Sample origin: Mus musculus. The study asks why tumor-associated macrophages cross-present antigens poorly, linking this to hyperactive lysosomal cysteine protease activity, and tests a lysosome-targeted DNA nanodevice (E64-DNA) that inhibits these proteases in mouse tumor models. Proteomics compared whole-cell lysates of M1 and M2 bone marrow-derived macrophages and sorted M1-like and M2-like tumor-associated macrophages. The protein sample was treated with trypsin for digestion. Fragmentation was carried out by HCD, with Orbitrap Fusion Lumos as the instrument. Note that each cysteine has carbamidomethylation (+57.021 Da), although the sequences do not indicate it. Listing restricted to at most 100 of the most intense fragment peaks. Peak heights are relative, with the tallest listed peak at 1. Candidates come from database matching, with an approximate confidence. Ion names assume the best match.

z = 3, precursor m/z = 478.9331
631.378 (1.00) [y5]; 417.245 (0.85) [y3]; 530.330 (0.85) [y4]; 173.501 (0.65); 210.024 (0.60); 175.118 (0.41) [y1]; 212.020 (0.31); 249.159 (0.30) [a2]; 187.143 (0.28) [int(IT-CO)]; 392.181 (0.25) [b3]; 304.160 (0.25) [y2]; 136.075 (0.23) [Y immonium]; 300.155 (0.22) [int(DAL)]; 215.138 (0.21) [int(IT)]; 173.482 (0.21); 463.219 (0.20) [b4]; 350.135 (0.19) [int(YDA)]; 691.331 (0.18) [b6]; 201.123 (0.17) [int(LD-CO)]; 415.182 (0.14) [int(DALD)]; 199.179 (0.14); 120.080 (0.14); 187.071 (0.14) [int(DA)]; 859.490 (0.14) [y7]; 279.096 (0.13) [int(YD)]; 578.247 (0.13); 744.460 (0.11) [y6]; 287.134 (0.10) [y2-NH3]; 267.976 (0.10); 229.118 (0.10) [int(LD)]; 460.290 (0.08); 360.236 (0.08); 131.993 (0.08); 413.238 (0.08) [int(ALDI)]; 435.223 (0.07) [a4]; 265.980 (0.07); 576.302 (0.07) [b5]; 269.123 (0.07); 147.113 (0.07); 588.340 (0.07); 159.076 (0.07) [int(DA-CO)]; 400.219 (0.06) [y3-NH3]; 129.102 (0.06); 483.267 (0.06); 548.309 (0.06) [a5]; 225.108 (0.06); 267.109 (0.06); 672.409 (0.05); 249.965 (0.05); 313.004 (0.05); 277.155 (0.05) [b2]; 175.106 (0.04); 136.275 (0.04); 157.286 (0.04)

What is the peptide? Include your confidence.
IYDALDITLIER 0.99

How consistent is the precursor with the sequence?
The mass error is +0.6 ppm, as the calculated m/z is 478.9328.

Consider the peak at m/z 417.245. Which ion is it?
m/z 417.245 corresponds to y3, i.e. the last 3 residues (IER), charge 1+.

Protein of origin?
Arginine--tRNA ligase, cytoplasmic (Rars1, Q9D0I9), residues 322 to 333.

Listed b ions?
b2, b3, b4, b5 and b6.